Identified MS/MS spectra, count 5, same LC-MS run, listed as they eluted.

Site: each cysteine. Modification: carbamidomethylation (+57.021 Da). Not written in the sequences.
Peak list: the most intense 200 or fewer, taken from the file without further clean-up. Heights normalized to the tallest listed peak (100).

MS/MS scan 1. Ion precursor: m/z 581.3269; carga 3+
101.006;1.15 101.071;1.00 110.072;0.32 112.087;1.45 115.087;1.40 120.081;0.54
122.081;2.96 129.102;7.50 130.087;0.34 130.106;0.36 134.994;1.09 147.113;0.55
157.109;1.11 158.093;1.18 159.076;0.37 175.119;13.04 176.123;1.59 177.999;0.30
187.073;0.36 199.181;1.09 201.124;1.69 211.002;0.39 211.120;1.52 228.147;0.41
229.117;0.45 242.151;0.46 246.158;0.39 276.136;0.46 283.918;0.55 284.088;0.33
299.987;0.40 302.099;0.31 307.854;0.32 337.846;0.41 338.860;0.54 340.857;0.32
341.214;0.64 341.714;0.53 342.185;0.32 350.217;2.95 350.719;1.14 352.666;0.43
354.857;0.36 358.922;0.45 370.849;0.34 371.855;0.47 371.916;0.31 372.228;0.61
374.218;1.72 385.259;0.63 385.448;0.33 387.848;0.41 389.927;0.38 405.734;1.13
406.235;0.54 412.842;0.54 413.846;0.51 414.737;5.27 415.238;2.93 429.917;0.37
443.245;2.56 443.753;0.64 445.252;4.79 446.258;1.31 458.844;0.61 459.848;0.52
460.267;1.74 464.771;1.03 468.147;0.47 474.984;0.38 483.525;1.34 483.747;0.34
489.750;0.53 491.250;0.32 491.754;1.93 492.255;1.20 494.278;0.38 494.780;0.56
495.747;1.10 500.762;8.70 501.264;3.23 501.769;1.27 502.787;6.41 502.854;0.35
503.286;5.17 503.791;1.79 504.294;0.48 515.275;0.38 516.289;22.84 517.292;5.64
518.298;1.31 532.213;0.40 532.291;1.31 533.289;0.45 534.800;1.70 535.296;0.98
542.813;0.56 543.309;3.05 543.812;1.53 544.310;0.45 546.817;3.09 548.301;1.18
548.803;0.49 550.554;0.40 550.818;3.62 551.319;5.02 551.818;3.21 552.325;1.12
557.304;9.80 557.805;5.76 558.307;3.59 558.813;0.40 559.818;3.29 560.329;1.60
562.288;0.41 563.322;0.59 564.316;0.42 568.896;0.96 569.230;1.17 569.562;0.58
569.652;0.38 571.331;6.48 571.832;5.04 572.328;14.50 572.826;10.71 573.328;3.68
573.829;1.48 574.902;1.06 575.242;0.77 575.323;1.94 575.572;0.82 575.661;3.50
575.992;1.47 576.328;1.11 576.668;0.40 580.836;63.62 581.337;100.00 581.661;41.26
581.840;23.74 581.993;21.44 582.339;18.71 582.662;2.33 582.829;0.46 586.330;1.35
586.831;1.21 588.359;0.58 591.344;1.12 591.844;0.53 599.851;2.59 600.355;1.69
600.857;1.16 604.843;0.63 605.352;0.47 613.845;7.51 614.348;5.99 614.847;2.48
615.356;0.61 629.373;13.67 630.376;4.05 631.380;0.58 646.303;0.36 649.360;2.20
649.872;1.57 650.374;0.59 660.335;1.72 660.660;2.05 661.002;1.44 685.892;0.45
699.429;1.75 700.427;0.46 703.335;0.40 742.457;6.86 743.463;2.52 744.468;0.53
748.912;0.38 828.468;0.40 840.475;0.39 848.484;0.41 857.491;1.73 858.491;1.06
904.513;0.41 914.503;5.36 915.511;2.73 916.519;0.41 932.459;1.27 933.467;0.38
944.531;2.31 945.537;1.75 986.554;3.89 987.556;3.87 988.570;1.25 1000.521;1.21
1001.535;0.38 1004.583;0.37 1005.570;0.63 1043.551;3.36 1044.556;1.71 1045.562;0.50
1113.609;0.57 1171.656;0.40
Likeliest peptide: ARNTKKEGDLIAAQAR - high, 99%
Mods: none
Backbone bonds with an ion: 13 of 15
Taxon: Homo sapiens
Assigned peaks:
101.071  imm Q
112.087  imm R-NH3
157.109  y1-H2O
158.093  y1-NH3
159.076  int(EG-CO)
175.119  y1
176.123  y1 iso1
187.073  int(EG)
201.124  int(DL-CO)
211.120  b2-NH3
228.147  b2
229.117  int(DL)
246.158  y2
284.088  int(EGD-H2O)
302.099  int(EGD)
341.214  b6-H2O²⁺
341.714  b6-H2O²⁺ iso1
342.185  b3
350.217  b6²⁺
350.719  b6²⁺ iso1
374.218  y3
405.734  b7-H2O²⁺
406.235  b7-H2O²⁺ iso1
414.737  b7²⁺
415.238  b7²⁺ iso1
443.245  b8²⁺
445.252  y4
446.258  y4 iso1
491.754  b9-H2O²⁺
492.255  b9-H2O²⁺ iso1
500.762  b9²⁺
501.264  b9²⁺ iso1
501.769  b9²⁺ iso2
516.289  y5
517.292  y5 iso1
518.298  y5 iso2
548.301  b10-H2O²⁺
548.803  b10-H2O²⁺ iso1
557.304  b10²⁺
557.805  b10²⁺ iso1
558.307  b10²⁺ iso2
558.813  b10²⁺ iso3
571.331  b5
575.323  p-H2O³⁺
575.661  p-NH3³⁺
575.992  p-NH3³⁺ iso1
576.328  p-NH3³⁺ iso2
586.330  y11²⁺
586.831  y11²⁺ iso1
604.843  b11-H2O²⁺
613.845  b11²⁺
614.348  b11²⁺ iso1
614.847  b11²⁺ iso2
629.373  y6
630.376  y6 iso1
631.380  y6 iso2
649.360  b12²⁺
699.429  b6
700.427  b6 iso1
742.457  y7
743.463  y7 iso1
744.468  y7 iso2
748.912  b14²⁺
828.468  b7
857.491  y8
858.491  y8 iso1
914.503  y9
915.511  y9 iso1
916.519  y9 iso2
1000.521  b9
1043.551  y10
1044.556  y10 iso1
1045.562  y10 iso2
1113.609  b10
1171.656  y11

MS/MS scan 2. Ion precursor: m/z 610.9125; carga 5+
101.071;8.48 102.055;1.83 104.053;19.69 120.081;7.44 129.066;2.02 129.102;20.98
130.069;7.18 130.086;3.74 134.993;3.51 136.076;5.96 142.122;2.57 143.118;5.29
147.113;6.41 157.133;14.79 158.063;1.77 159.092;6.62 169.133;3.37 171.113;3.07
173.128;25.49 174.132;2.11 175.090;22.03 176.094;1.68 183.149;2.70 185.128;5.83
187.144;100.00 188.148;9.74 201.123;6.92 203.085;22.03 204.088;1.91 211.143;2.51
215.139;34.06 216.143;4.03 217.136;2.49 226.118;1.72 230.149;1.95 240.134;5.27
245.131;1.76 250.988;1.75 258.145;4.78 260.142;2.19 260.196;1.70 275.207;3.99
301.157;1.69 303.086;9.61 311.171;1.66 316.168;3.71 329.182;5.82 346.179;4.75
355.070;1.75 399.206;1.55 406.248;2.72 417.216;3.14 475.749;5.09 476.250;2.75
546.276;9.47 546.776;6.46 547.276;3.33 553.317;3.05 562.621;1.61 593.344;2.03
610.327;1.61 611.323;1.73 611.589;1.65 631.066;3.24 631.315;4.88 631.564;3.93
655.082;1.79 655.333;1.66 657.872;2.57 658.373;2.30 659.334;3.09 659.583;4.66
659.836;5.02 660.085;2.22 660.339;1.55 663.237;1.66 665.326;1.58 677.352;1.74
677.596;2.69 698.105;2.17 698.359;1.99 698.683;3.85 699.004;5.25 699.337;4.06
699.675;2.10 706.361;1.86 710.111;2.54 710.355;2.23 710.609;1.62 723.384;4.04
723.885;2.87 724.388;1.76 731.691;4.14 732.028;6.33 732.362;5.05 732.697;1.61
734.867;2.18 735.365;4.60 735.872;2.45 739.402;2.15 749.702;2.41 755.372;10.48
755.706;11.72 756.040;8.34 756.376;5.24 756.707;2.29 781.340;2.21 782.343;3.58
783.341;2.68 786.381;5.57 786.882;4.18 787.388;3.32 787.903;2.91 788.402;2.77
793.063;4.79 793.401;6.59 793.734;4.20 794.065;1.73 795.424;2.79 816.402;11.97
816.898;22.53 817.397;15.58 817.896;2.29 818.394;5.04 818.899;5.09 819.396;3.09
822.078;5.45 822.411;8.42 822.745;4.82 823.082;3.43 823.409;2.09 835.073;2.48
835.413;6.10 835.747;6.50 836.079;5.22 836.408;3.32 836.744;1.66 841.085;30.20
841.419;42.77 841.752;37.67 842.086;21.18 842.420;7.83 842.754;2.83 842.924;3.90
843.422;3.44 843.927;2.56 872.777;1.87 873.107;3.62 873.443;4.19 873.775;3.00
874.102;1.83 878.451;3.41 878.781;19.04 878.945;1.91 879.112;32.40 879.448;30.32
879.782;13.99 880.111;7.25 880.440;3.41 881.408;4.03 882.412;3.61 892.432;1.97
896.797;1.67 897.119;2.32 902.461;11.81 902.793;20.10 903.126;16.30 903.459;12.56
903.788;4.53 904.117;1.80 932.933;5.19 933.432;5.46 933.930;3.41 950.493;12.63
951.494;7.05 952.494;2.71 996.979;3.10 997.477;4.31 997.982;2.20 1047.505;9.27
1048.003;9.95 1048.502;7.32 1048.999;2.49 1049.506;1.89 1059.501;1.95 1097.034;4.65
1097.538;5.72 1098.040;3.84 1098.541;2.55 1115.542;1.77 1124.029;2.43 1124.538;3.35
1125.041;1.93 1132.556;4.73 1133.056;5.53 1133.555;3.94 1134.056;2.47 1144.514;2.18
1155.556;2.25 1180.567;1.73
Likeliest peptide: TLMALGSLAVTKNDGHYRGDPNWFMKK - high, 99%
Mods: none
Backbone bonds with an ion: 17 of 26
Taxon: Homo sapiens
Assigned peaks:
104.053  imm M
120.081  imm F
129.102  y1-H2O
130.086  y1-NH3
136.076  imm Y
143.118  int(LG-CO)
147.113  y1
157.133  int(AL-CO)
159.092  imm W
171.113  int(LG)
173.128  int(SL-CO)
174.132  int(SL-CO) iso1
175.090  int(MA-CO)
176.094  int(MA-CO) iso1
185.128  int(AL)
187.144  a2
188.148  a2 iso1
201.123  int(SL)
203.085  int(MA)
204.088  int(MA) iso1
215.139  b2
216.143  b2 iso1
217.136  int(LM-CO)
230.149  int(TK)
240.134  int(LGS-H2O)
245.131  int(LM)
258.145  int(LGS)
260.142  int(MK)
275.207  y2
316.168  int(LMA)
329.182  int(ALGS)
346.179  b3
399.206  b4-H2O
406.248  y3
417.216  b4
475.749  y7²⁺
476.250  y7²⁺ iso1
553.317  y4
631.315  y10-NH3²⁺
731.691  y18³⁺
732.028  y18³⁺ iso1
732.362  y18³⁺ iso2
732.697  y18³⁺ iso3
739.402  y5
755.372  y19³⁺
755.706  y19³⁺ iso1
756.040  y19³⁺ iso2
756.376  y19³⁺ iso3
793.063  y20³⁺
793.401  y20³⁺ iso1
793.734  y20³⁺ iso2
794.065  y20³⁺ iso3
822.078  y21³⁺
822.411  y21³⁺ iso1
822.745  y21³⁺ iso2
823.082  y21³⁺ iso3
841.085  y22³⁺
841.419  y22³⁺ iso1
841.752  y22³⁺ iso2
842.086  y22³⁺ iso3
878.451  b17-NH3²⁺
878.781  y23³⁺
878.945  b17-NH3²⁺ iso1
879.112  y23³⁺ iso1
879.448  y23³⁺ iso2
879.782  y23³⁺ iso3
902.461  y24³⁺
902.793  y24³⁺ iso1
903.126  y24³⁺ iso2
903.459  y24³⁺ iso3
932.933  y15²⁺
933.432  y15²⁺ iso1
933.930  y15²⁺ iso2
950.493  y7
951.494  y7 iso1
952.494  y7 iso2
996.979  y16²⁺
997.477  y16²⁺ iso1
997.982  y16²⁺ iso2
1047.505  y17²⁺
1048.003  y17²⁺ iso1
1048.502  y17²⁺ iso2
1048.999  y17²⁺ iso3
1097.034  y18²⁺
1097.538  y18²⁺ iso1
1098.040  y18²⁺ iso2
1098.541  y18²⁺ iso3
1132.556  y19²⁺
1133.056  y19²⁺ iso1
1133.555  y19²⁺ iso2
1134.056  y19²⁺ iso3

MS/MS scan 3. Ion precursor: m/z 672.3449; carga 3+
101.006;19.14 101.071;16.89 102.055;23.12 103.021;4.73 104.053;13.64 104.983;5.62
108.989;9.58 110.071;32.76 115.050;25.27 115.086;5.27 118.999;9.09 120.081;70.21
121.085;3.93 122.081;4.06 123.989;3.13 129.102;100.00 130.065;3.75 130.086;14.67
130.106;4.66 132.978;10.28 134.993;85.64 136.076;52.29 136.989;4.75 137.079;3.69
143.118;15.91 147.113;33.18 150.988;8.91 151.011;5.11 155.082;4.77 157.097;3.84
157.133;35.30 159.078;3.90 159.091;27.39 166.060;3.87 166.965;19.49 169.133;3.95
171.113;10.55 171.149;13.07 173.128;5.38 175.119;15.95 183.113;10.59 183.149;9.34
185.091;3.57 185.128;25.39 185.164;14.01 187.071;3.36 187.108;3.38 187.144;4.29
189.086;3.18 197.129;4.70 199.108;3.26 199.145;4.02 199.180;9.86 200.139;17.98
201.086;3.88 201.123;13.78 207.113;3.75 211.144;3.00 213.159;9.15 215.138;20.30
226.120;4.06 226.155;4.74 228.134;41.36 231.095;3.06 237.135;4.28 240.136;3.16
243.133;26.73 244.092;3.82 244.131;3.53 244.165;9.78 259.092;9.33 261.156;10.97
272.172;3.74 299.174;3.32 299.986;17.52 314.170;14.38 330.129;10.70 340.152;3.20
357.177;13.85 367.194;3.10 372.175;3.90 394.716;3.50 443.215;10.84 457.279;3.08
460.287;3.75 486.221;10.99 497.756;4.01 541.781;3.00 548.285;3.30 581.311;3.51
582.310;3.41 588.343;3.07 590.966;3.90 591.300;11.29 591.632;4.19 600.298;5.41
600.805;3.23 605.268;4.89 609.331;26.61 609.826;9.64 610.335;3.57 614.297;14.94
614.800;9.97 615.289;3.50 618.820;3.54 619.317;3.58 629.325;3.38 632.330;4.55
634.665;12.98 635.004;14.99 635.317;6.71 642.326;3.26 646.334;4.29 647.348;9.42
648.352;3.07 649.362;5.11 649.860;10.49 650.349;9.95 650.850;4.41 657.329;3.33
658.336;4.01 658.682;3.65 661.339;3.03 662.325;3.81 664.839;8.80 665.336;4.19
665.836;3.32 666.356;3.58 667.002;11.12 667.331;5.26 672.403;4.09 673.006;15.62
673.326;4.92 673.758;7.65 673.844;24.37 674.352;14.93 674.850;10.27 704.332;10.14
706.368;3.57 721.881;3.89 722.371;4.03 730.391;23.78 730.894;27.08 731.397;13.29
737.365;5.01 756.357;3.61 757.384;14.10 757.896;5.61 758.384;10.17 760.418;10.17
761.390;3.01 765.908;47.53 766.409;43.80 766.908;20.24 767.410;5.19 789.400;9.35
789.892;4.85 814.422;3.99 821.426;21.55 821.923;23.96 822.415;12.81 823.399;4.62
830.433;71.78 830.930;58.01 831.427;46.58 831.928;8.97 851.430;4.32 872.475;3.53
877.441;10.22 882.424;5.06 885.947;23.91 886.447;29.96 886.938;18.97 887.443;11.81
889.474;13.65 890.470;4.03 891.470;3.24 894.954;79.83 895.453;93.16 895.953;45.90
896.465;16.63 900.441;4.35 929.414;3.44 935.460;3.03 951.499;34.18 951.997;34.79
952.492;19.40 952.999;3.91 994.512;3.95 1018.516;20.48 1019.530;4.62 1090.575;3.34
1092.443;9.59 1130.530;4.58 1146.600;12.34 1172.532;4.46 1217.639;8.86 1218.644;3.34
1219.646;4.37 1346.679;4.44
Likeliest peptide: (ac)-ALEEALEAKEELERTNK - high, 99%
Mods: acetylation on the N-terminus
Backbone bonds with an ion: 14 of 16
Taxon: Homo sapiens
Assigned peaks:
102.055  imm E
129.102  y1-H2O
130.086  y1-NH3
130.106  y1-H2O iso1
147.113  y1
199.145  a2
244.131  y2-NH3
261.156  y2
314.170  int(EAL)
330.129  int(EEA)
372.175  int(LEE)
443.215  int(LEEA)
609.331  y10²⁺
629.325  y5-H2O
634.665  y16³⁺
635.004  y16³⁺ iso1
647.348  y5
648.352  y5 iso1
664.839  y11-H2O²⁺
665.336  y11-H2O²⁺ iso1
665.836  y11-H2O²⁺ iso2
666.356  p-H2O³⁺
721.881  y12-NH3²⁺
730.391  y12²⁺
730.894  y12²⁺ iso1
731.397  y12²⁺ iso2
757.384  y13-NH3²⁺
760.418  y6
765.908  y13²⁺
766.409  y13²⁺ iso1
766.908  y13²⁺ iso2
767.410  y13²⁺ iso3
821.426  y14-H2O²⁺
821.923  y14-NH3²⁺
830.433  y14²⁺
830.930  y14²⁺ iso1
831.427  y14²⁺ iso2
831.928  y14²⁺ iso3
885.947  y15-H2O²⁺
886.447  y15-NH3²⁺
889.474  y7
890.470  y7 iso1
891.470  y7 iso2
894.954  y15²⁺
895.453  y15²⁺ iso1
895.953  y15²⁺ iso2
951.499  y16²⁺
951.997  y16²⁺ iso1
952.492  y16²⁺ iso2
952.999  y16²⁺ iso3
1018.516  y8
1146.600  y9
1217.639  y10
1218.644  y10 iso1
1219.646  y10 iso2
1346.679  y11

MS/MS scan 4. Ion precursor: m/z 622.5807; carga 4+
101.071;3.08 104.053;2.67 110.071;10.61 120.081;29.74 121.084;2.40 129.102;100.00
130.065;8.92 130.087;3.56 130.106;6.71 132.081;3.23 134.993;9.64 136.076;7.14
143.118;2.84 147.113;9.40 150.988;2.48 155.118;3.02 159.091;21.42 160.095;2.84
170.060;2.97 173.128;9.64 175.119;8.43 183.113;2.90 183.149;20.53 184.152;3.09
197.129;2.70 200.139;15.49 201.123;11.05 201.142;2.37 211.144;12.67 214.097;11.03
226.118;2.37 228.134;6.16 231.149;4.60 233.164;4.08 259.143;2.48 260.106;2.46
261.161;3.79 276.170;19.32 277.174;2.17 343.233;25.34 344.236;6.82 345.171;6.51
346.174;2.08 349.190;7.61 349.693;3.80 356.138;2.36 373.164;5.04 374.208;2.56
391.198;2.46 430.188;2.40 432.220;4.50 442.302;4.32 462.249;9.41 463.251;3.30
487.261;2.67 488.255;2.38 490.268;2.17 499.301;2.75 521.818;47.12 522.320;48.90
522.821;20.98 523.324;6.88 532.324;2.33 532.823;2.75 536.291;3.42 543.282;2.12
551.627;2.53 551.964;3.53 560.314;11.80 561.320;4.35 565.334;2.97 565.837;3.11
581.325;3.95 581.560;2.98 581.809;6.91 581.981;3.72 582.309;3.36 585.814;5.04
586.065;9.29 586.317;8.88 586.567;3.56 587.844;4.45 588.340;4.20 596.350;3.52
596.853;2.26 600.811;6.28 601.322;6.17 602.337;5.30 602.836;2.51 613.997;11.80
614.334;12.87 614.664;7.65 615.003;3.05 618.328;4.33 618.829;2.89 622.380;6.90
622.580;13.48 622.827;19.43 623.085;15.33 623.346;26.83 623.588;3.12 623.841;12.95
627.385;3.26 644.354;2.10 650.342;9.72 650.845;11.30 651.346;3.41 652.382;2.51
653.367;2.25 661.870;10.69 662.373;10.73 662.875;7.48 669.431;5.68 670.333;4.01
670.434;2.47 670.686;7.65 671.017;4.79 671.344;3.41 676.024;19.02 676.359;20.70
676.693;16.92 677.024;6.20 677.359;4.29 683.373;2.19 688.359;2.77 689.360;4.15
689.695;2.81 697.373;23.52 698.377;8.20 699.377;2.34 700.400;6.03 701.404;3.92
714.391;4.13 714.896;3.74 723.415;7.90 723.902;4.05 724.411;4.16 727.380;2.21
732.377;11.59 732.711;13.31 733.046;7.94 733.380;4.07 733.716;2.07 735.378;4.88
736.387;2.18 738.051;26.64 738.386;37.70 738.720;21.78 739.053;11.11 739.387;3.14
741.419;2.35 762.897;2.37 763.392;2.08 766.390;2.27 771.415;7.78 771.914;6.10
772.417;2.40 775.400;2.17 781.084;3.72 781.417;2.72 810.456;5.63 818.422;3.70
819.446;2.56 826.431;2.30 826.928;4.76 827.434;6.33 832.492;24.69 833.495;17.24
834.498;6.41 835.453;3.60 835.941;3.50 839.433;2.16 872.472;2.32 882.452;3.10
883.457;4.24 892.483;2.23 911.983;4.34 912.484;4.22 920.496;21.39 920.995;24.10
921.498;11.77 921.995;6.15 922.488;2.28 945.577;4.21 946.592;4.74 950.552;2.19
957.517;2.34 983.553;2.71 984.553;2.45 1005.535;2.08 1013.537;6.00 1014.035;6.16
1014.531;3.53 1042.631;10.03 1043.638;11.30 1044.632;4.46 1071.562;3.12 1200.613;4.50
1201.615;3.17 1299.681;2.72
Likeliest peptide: FKWWGLQNKVENFIHKQER - high, 99%
Mods: none
Backbone bonds with an ion: 14 of 18
Taxon: Homo sapiens
Assigned peaks:
101.071  imm Q
110.071  imm H
120.081  imm F
121.084  imm F iso1
159.091  imm W
160.095  imm W iso1
175.119  y1
259.143  b2-NH3
276.170  b2
277.174  b2 iso1
349.190  y5²⁺
349.693  y5²⁺ iso1
430.188  int(WWG)
432.220  y3
462.249  b3
463.251  b3 iso1
536.291  y8²⁺
543.282  y4-NH3
560.314  y4
561.320  y4 iso1
585.814  b9-H2O²⁺
600.811  y9²⁺
613.997  y15³⁺
614.334  y15³⁺ iso1
614.664  y15³⁺ iso2
615.003  y15³⁺ iso3
618.328  p-NH3⁴⁺
622.580  p⁴⁺
622.827  p⁴⁺ iso1
644.354  b10²⁺
650.342  y10²⁺
650.845  y10²⁺ iso1
651.346  y10²⁺ iso2
676.024  y16³⁺
676.359  y16³⁺ iso1
676.693  y16³⁺ iso2
677.024  y16³⁺ iso3
697.373  y5
698.377  y5 iso1
699.377  y5 iso2
714.391  y11²⁺
714.896  y11²⁺ iso1
738.051  y17³⁺
738.386  y17³⁺ iso1
738.720  y17³⁺ iso2
739.053  y17³⁺ iso3
762.897  y12-NH3²⁺
763.392  y12-NH3²⁺ iso1
771.415  y12²⁺
771.914  y12²⁺ iso1
772.417  y12²⁺ iso2
810.456  y6
826.431  y13-H2O²⁺
826.928  y13-NH3²⁺
827.434  y13-NH3²⁺ iso1
839.433  b13²⁺
911.983  y15-NH3²⁺
912.484  y15-NH3²⁺ iso1
920.496  y15²⁺
920.995  y15²⁺ iso1
921.498  y15²⁺ iso2
921.995  y15²⁺ iso3
957.517  y7
1013.537  y16²⁺
1014.035  y16²⁺ iso1
1014.531  y16²⁺ iso2
1071.562  y8
1200.613  y9
1201.615  y9 iso1
1299.681  y10

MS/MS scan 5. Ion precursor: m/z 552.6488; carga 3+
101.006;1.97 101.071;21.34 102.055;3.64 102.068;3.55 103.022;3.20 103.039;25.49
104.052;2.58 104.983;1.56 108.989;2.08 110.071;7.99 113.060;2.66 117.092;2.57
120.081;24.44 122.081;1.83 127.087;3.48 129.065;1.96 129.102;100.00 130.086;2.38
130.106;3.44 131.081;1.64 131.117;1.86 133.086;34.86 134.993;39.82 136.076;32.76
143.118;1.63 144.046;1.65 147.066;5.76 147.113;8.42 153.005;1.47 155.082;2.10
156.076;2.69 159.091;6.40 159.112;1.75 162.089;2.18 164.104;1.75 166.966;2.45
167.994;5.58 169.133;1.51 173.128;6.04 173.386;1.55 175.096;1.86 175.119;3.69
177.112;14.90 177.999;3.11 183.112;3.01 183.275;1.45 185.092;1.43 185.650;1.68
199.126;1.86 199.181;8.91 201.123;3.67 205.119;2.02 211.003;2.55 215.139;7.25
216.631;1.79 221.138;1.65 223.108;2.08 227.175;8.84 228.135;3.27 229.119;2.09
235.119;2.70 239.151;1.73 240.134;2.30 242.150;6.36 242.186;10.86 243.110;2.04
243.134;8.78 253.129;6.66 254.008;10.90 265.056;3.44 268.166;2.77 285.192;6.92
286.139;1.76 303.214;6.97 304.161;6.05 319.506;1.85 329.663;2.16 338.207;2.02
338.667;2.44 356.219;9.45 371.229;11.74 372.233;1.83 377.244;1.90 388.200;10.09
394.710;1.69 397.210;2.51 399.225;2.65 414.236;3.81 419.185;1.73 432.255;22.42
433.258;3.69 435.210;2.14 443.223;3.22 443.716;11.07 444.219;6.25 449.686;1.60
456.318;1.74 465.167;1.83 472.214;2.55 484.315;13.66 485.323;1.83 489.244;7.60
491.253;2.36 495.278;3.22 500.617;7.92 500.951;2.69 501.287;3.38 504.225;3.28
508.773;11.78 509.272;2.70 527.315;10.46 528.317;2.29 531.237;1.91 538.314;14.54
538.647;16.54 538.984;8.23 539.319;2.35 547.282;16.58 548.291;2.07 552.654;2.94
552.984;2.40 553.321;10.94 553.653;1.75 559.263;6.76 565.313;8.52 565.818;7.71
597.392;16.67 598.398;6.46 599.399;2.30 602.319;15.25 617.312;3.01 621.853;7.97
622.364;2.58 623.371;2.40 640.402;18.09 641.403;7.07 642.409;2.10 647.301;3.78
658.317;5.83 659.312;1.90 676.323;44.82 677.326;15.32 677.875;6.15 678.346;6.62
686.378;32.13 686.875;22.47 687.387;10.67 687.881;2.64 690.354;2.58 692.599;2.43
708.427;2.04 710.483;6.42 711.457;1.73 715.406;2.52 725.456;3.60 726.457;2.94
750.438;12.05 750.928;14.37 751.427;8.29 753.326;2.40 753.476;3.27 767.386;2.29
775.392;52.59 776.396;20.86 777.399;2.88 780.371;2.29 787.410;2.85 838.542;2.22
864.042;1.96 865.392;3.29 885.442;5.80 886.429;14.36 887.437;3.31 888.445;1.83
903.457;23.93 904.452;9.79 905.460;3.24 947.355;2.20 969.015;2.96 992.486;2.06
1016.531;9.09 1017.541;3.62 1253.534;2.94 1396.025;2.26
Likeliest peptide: (carb)-LKEILLQVEDERK - high, 99%
Mods: carbamylation on the N-terminus
Backbone bonds with an ion: 12 of 12
Taxon: Homo sapiens
Assigned peaks:
101.071  imm Q
102.055  imm E
129.102  a1
130.086  y1-NH3
130.106  a1 iso1
147.113  y1
199.181  int(IL-CO)
201.123  int(VE-CO)
215.139  int(EI-CO)
216.631  y3²⁺
227.175  int(IL)
228.135  int(QV)
229.119  int(VE)
242.150  int(LQ)
243.134  int(EI)
268.166  b2-NH3
285.192  b2
303.214  y2
329.663  y5-H2O²⁺
338.207  int(EIL-H2O)
338.667  y5²⁺
356.219  int(EIL)
371.229  int(KEI)
372.233  int(KEI) iso1
377.244  b6²⁺
388.200  y6²⁺
397.210  b3-NH3
414.236  b3
432.255  y3
433.258  y3 iso1
443.223  y7-H2O²⁺
443.716  y7-NH3²⁺
444.219  y7-NH3²⁺ iso1
484.315  int(KEIL)
485.323  int(KEIL) iso1
500.617  y12³⁺
500.951  y12³⁺ iso1
501.287  y12³⁺ iso2
508.773  y8²⁺
509.272  y8²⁺ iso1
527.315  b4
528.317  b4 iso1
547.282  y4
565.313  y9²⁺
565.818  y9²⁺ iso1
621.853  y10²⁺
640.402  b5
641.403  b5 iso1
642.409  b5 iso2
658.317  y5-H2O
676.323  y5
677.326  y5 iso1
677.875  y11-NH3²⁺
686.378  y11²⁺
686.875  y11²⁺ iso1
750.438  y12²⁺
753.476  b6
775.392  y6
776.396  y6 iso1
777.399  y6 iso2
885.442  y7-H2O
886.429  y7-NH3
887.437  y7-NH3 iso1
888.445  y7-NH3 iso2
903.457  y7
904.452  y7 iso1
905.460  y7 iso2
1016.531  y8
1017.541  y8 iso1

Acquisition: Sample from Homo sapiens. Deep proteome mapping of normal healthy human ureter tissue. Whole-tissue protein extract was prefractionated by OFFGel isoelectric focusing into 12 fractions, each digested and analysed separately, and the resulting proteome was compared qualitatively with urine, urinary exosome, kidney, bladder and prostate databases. Tissue homogenised in OFFGel buffer (urea, thiourea, DTT); 2 mg protein OFFGel fractionated (pH 3-10, 12 fractions); acetone precipitation, reduction, alkylation, trypsin digestion, stage-tip cleanup; 120 min acetonitrile gradient on Q Exactive, DDA. The sample: run type: fraction series; material: ureter tissue; clinical group: healthy; extract: whole tissue protein extract, OFFGel isoelectric focusing prefractionation, tryptic digest; method: Q Exactive, 120 min reversed-phase gradient, DDA; fraction: OFFGel fraction 7. Digest: trypsin. Acquired with HCD fragmentation.